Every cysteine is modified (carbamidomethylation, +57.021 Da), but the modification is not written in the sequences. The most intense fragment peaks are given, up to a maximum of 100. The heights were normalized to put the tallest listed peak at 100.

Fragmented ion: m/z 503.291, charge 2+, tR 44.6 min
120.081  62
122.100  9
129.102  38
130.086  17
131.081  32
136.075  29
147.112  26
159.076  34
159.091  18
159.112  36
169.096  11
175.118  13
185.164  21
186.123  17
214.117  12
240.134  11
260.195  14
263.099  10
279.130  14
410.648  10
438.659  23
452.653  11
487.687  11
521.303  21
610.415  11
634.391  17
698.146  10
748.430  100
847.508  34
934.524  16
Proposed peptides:
* ASVNLNFLK | 99%
PTMs: none
Chemical formula: C46H76N12O13
Calculated monoisotopic mass: 1004.5655 Da
Share of listed intensity explained: 66%
Cleavages seen: 7 of 8
Protein's organism: Caenorhabditis elegans
Residues whose order the peaks leave open: N6-F7
Assignments:
m/z 147.112: y1
m/z 260.195: y2
m/z 521.303: y4
m/z 634.391: y5
m/z 748.430: y6
m/z 847.508: y7
m/z 934.524: y8
m/z 159.076: b2
m/z 129.102: y1-H2O
m/z 130.086: y1-NH3
m/z 240.134: b3-H2O
m/z 131.081: a2
m/z 186.123: VN-CO internal
m/z 214.117: VN internal
m/z 120.081: Imm-F

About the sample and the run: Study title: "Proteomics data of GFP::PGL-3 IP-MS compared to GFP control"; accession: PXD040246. The sample comes from Caenorhabditis elegans. Sample details: material: embryos; treatment: heat stress (26 °C); extract: GFP-Trap immunoprecipitation. The protein sample was treated with trypsin for digestion. Fragment spectra were generated by HCD and measured on Orbitrap Exploris 480.